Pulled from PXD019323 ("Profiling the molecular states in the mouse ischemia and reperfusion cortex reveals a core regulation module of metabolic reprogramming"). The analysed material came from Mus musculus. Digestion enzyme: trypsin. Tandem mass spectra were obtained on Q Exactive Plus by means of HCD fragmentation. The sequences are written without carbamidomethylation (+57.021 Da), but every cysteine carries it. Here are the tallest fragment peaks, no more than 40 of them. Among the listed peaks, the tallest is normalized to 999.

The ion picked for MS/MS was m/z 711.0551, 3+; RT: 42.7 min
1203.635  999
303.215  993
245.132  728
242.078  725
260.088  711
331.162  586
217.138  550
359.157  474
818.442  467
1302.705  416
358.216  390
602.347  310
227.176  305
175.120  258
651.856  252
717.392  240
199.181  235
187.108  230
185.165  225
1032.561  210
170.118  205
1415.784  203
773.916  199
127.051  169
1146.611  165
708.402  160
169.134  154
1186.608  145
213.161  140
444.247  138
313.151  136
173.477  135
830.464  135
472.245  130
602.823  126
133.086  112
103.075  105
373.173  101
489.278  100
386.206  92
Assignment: GSDVIIMLVGNK[hydroxyisobutyryl]TDLADKR (0.90)
Modified residues: hydroxyisobutyrylation on K12 | Molecular formula: C91H159N25O31S | Calculated monoisotopic mass: 2130.1355 Da | Error: +3.8 ppm | Residues whose order the peaks leave open: G1-D3, D14-L15, A16-D17
Fragment assignments:
1203.635  999 y10
303.215  993 y2
245.132  728 internal IM
242.078  725 b3-H2O
260.088  711 b3
331.162  586 a4
217.138  550 internal IM-CO
359.157  474 b4
818.442  467 y7
1302.705  416 y11
358.216  390 internal IIM
602.347  310 unassigned
227.176  305 internal II
175.120  258 y1
651.856  252 y11^2
717.392  240 y6
199.181  235 internal II-CO
187.108  230 unassigned
185.165  225 internal VI-CO
1032.561  210 y8
170.118  205 unassigned
1415.784  203 y12
773.916  199 y13^2
127.051  169 b2-H2O
1146.611  165 y9
708.402  160 y12^2
169.134  154 unassigned
1186.608  145 y10-NH3
213.161  140 internal VI
444.247  138 a5
313.151  136 unassigned
173.477  135 unassigned
830.464  135 y14^2
472.245  130 b5
602.823  126 unassigned
133.086  112 unassigned
103.075  105 unassigned
373.173  101 unassigned
489.278  100 y4
386.206  92 internal GNK[hydroxyisobutyryl]